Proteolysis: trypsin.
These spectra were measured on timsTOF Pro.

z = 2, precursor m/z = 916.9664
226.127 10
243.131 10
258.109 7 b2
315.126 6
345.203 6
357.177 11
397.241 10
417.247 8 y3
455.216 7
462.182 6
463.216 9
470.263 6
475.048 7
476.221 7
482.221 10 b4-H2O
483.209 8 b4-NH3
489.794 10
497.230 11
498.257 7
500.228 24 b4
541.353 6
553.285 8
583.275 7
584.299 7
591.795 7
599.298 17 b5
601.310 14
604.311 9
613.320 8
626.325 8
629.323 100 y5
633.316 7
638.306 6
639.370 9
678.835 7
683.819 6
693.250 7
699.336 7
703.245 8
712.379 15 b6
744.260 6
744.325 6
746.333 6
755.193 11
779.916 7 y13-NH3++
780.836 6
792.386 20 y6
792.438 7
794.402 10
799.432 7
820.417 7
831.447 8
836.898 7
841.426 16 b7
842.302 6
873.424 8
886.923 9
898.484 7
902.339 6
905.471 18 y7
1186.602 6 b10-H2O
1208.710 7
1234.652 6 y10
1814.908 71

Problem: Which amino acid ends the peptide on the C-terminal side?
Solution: Arginine, symbol R.

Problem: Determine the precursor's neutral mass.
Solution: First m/z − 1.00728, then × 2: 1831.918 Da.

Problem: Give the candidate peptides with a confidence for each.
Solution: QELEVLESIYPDELR (confident)

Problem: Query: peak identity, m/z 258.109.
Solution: The peak at m/z 258.109 is the ion b2, which here means the first 2 residues (QE), charge 1+.

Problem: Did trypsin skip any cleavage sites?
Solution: Zero missed sites.